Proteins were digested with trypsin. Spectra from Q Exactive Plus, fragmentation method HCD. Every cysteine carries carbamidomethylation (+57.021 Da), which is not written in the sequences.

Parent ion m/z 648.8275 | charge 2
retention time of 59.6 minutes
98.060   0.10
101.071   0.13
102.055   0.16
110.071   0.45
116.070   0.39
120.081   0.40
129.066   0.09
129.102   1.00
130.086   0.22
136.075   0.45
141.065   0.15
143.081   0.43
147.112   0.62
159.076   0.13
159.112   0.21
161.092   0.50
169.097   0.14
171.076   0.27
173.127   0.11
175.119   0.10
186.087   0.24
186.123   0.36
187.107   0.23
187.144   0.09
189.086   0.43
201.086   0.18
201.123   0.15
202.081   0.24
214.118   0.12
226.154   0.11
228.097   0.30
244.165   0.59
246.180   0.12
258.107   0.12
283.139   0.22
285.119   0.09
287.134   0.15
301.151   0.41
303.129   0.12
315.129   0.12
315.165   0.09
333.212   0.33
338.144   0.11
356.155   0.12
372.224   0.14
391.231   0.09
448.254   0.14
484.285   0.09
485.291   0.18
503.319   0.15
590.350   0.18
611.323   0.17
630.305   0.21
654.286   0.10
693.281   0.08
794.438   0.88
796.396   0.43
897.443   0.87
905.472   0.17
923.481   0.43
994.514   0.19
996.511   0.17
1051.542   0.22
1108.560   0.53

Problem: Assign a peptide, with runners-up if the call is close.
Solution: STGGAEFGSGLSVK (99%)

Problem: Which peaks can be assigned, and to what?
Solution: 147.112: y1 | 246.180: y2 | 333.212: y3 | 503.319: y5 | 590.350: y6 | 794.438: y8 | 923.481: y9 | 994.514: y10 | 1051.542: y11 | 1108.560: y12 | 189.086: b2 | 303.129: b4 | 129.102: y1-H2O | 130.086: y1-NH3 | 905.472: y9-H2O | 171.076: b2-H2O | 228.097: b3-H2O | 285.119: b4-H2O | 356.155: b5-H2O | 161.092: a2 | 186.087: internal GGA | 202.081: internal GSG | 258.107: internal GAE | 287.134: internal TGGA | 315.129: internal GGAE | 315.165: internal GSGL | 102.055: Imm-E | 120.081: Imm-F